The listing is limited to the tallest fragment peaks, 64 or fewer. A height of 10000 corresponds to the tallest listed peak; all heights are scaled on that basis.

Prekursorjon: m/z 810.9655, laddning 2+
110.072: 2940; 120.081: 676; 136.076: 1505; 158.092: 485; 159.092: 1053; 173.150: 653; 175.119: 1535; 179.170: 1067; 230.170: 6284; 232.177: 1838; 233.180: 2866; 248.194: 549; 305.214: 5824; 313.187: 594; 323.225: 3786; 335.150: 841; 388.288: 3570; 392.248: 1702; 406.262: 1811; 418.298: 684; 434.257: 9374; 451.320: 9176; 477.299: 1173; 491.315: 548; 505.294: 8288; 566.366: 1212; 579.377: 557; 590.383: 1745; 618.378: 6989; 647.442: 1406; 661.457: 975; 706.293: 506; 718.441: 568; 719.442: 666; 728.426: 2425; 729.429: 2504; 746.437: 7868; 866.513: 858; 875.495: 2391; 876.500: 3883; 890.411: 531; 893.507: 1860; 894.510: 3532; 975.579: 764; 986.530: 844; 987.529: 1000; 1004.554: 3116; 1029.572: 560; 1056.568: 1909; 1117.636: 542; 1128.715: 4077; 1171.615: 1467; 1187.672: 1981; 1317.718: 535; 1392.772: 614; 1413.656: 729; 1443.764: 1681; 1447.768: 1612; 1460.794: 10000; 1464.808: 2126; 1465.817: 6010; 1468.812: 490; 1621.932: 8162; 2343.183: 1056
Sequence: (+304.21)-EAIQFYNK(+304.21)
Estimated probability: 99%
Lower-ranked matches: none in contention
Mods: a TMTpro tag on the N-terminus and a TMTpro tag on K8; Theoretical neutral mass: 1619.9168 Da; Share of listed intensity explained: 43%; Bond coverage: 7 of 7; From protein: Stress-induced-phosphoprotein 1 (STIP1, A0A9F2R3D1); Position in protein: 318-325; Organism: Python bivittatus; Observed mass: 1619.916 Da; Order not fixed by the main ion series: none
Annotated peaks:
451.320	y1 +K(+304.21)
728.426	y3 +YN
875.495	y4 +F
1187.672	y7 +AIQ
434.257	b1 +(+304.21)-E
505.294	b2 +A
618.378	b3 +I
746.437	b4 +Q
893.507	b5 +F
1056.568	b6 +Y
986.530	y5-NH3
406.262	a1
477.299	a2
590.383	a3
718.441	a4
313.187	AIQ internal
120.081	imm F
136.076	imm Y
305.214	intact tag
987.529	y5-NH3 M+1

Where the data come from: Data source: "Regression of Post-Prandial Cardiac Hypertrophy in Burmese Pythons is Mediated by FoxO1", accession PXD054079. organism=Python bivittatus. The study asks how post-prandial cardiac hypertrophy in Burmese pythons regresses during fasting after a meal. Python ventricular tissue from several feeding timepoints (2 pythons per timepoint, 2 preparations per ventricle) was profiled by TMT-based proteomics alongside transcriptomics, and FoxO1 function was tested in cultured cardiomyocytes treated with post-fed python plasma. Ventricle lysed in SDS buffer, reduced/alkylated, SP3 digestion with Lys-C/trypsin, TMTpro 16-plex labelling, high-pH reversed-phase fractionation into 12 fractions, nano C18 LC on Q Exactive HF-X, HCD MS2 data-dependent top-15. Conditions of this sample: material: heart ventricle tissue; mixed: pooled feeding timepoints (TMT multiplex). For digestion, trypsin was used. The measurements were made on Q Exactive HF-X. Processing: isotope clusters collapsed and converted to charge 1; other peaks left as measured.